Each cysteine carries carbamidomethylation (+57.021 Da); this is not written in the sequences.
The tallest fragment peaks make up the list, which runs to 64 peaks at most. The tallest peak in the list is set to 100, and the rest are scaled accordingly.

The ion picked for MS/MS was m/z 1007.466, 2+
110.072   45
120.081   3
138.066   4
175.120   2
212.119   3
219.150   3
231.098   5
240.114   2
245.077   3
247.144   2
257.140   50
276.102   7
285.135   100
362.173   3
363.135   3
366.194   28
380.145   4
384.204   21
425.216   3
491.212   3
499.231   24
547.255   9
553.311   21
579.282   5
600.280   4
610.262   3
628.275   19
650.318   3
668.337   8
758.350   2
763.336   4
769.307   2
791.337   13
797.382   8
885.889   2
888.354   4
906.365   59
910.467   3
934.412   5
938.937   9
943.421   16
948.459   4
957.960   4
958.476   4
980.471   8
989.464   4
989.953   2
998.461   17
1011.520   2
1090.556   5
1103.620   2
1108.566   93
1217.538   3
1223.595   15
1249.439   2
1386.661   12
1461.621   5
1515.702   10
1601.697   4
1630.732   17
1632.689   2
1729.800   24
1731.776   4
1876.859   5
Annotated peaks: Imm-H (110.07), Imm-F (120.08), int FV-CO (219.15), int DE (245.08), int FV (247.14), a2 (257.14), b2 (285.14), int FVD (362.17), b3-H2O (366.19), b3 (384.20), int FVDE (491.21), b4 (499.23), y4 (553.31), a5 (600.28), b5-H2O (610.26), b5 (628.28), y5 (668.34), y12²⁺ (758.35), b6 (791.34), y6 (797.38), b7-H2O (888.35), b7 (906.37), y7 (910.47), b15²⁺ (934.41), y15²⁺ (938.94), parent-H2O²⁺ (998.46), y8 (1011.52), y9-H2O (1090.56), y9 (1108.57), y10 (1223.60), y11 (1386.66), b12 (1461.62), y12 (1515.70), y13 (1630.73), y14 (1729.80), y15 (1876.86)
Ranking: {"HFVDEYDPTIEDSYRK": 0.99}
Modifications: none | Formula: C90H128N22O31 | Matched intensity: 85% | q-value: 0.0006 | Measured neutral mass: 2012.917 Da | Cleavage: one end was not made by the enzyme | Order not shown by the fragments: S13-R15

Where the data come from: The sample was prepared from Homo sapiens. Recorded for this sample: strain: SK-MEL-103; material: cells; treatment: bait: FLAG-S-NRAS Q61R; extract: tandem affinity purification (anti-FLAG then S-protein). Protease used: trypsin. Data were collected with HCD fragmentation on Q Exactive.